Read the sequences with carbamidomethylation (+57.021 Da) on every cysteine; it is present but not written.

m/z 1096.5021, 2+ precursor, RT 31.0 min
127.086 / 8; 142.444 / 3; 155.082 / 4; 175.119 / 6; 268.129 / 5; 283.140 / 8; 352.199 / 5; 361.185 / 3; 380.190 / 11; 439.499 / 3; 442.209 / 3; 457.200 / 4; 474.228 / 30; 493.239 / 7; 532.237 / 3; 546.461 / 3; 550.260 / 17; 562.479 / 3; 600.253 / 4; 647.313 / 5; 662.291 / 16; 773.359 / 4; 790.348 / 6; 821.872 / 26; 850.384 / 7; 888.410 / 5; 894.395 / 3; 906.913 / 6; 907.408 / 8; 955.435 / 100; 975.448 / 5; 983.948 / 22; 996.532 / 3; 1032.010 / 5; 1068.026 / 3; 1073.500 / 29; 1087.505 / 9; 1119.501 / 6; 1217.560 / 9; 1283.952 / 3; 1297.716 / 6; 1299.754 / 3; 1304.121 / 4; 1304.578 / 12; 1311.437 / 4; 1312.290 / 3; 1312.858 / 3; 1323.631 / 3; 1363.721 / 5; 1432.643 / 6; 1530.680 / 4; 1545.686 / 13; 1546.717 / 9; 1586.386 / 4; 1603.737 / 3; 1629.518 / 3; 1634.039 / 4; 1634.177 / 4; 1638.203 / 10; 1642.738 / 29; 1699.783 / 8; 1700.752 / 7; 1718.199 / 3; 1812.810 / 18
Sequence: GPAGPP[Oxidation]GPP[Oxidation]GASGSP[Oxidation]GLQGMP[Oxidation]GER - medium, 75%
Measured neutral mass: 2190.990 Da
Identified fragments: 127.086 = a_2, 155.082 = b_2, 175.119 = y_1, 268.129 = int GPP[Oxidation], 283.140 = b_4, 352.199 = a_5, 361.185 = y_3, 380.190 = b_5, 457.200 = y_4-NH3, 474.228 = y_4, 493.239 = b_6, 550.260 = b_7, 647.313 = b_8, 662.291 = y_6, 773.359 = y_16^2+, 790.348 = y_7, 821.872 = y_17^2+, 850.384 = y_18^2+, 888.410 = b_11, 906.913 = y_19^2+, 907.408 = y_19^2+ iso1, 955.435 = y_20^2+, 975.448 = b_12, 983.948 = y_21^2+, 1073.500 = y_10, 1087.505 = precursor-H2O^2+, 1119.501 = b_14, 1217.560 = y_12, 1304.578 = y_13, 1432.643 = y_15, 1545.686 = y_16, 1642.738 = y_17, 1699.783 = y_18, 1700.752 = b_20-H2O, 1812.810 = y_19

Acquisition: Digestion protease: trypsin. The peptides were measured on LTQ Orbitrap Velos.